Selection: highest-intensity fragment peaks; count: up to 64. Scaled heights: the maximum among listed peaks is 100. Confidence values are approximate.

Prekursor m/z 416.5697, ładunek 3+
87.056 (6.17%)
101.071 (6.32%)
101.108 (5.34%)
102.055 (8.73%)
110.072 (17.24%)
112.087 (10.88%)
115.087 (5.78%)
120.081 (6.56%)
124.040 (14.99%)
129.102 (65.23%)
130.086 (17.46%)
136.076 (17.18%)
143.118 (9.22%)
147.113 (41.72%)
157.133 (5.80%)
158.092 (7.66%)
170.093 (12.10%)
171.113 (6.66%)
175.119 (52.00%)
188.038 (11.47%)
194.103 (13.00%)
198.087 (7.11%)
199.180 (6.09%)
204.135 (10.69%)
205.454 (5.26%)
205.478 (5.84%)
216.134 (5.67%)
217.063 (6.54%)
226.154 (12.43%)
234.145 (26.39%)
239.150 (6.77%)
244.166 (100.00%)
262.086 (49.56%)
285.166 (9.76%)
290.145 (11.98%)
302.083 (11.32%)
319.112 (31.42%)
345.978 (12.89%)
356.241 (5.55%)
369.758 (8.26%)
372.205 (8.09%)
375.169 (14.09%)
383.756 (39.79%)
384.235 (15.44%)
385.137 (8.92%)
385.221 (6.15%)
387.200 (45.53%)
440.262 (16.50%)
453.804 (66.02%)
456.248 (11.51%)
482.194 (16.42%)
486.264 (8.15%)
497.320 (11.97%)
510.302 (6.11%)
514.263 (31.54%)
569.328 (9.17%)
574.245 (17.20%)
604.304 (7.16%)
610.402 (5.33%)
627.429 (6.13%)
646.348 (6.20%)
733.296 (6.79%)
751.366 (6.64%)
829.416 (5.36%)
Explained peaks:
- y1, 147.113
- y2, 234.145
- y3, 385.137
- y4, 482.194
- y6, 751.366
- b2, 285.166
- b3, 384.235
- b4, 497.320
- b5, 610.402
- b6++, 383.756
- y1-H2O, 129.102
- y1-NH3, 130.086
- y2-H2O, 216.134
- a3, 356.241
- immonium Q, 101.071
- immonium K, 101.108
- immonium R-NH3, 112.087
Matches:
1. RQVLIRPC[Trioxidation]SK	strong, 90%
Chemical formula: C51H94N18O16S
Monoisotopic mass: 1246.6816 Da
Matched intensity: 28%
Protein match: Small ribosomal subunit protein uS8 (RPS15A, P62244)
Measured neutral mass: 1246.687 Da

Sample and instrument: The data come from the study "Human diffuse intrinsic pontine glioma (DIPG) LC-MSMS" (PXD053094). Taxonomy: Homo sapiens. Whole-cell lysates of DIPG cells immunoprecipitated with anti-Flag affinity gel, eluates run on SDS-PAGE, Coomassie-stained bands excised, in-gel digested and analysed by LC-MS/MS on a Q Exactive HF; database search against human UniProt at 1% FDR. Sample conditions: material: anti-Flag immunoprecipitate from whole-cell lysate; extract: Flag affinity pull-down, SDS-PAGE gel bands. Protease used: trypsin. The fragmentation method was HCD, and the measurements were made on Q Exactive HF.